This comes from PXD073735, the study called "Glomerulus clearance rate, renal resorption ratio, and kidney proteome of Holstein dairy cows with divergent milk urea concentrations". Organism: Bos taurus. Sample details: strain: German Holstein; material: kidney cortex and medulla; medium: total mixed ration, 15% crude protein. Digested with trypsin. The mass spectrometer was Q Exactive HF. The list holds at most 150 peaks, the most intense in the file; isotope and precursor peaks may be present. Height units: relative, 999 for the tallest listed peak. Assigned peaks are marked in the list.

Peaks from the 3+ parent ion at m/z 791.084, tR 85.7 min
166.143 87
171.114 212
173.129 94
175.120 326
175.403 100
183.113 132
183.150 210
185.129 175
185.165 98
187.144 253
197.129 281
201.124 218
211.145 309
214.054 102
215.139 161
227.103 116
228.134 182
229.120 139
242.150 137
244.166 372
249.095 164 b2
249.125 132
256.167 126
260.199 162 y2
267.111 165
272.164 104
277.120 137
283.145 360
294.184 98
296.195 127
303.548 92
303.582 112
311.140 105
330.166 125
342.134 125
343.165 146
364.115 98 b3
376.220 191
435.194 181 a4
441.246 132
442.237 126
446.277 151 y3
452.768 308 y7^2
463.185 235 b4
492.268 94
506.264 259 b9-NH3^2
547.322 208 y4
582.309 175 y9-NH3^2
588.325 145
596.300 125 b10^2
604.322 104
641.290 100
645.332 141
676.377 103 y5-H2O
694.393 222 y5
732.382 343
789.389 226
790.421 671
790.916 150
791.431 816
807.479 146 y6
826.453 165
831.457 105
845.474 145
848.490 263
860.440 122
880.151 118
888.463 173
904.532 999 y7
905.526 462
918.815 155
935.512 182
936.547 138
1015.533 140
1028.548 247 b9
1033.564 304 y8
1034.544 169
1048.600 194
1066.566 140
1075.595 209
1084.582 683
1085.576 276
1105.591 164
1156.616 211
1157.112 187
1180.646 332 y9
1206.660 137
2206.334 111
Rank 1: TM[Oxidation]DVKPLLNYFEPLFTWLK [99%]
Modified residues: oxidation on M2
Share of listed intensity explained: 25%
Bond coverage: 12 of 18
Protein: Angiotensin-converting enzyme 2 (ACE2, Q58DD0)
Protein's organism: Bos taurus
Precursor neutral mass: 2370.230 Da
Order not shown by the fragments: T1-M2, K5-N9, L18-K19